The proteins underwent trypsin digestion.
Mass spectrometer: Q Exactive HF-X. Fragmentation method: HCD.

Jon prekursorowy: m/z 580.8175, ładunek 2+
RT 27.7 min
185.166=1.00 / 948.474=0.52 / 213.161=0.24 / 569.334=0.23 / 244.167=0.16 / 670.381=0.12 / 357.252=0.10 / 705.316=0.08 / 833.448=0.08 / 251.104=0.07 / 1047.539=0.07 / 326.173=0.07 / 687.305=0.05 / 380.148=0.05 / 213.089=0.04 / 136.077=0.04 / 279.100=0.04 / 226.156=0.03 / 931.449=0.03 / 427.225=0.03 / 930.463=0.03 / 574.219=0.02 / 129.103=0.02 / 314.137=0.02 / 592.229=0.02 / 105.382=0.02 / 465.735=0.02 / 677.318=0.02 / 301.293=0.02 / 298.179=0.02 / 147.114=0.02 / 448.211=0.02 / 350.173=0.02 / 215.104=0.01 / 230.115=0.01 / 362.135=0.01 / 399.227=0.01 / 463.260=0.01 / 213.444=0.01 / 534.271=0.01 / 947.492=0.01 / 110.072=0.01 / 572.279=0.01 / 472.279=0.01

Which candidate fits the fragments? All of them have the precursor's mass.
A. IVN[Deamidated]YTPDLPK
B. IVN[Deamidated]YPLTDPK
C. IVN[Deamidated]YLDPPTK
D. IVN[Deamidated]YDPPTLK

The answer is A, IVN[Deamidated]YTPDLPK. Matched ions (b and y): 10 for A, 7 for B, 6 for C and 6 for D.

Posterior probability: 0.99
Interpreted peaks:
y(1)-18 129.10
imm(Y) 136.08
y(1) 147.11
a(2) 185.17
internal-PD 213.09
b(2) 213.16
internal-VN[Deamidated] 215.10
y(2)-18 226.16
y(2) 244.17
internal-N[Deamidated]Y-28 251.10
internal-N[Deamidated]Y 279.10
internal-TPD 314.14
internal-PDL 326.17
y(3) 357.25
internal-N[Deamidated]YT-18 362.14
internal-N[Deamidated]YT 380.15
internal-TPDL 427.23
y(8)-18^2+ 465.74
y(4) 472.28
y(5) 569.33
y(6) 670.38
y(7) 833.45
y(8)-18 930.46
y(8)-17 931.45
y(8) 948.47
y(9) 1047.54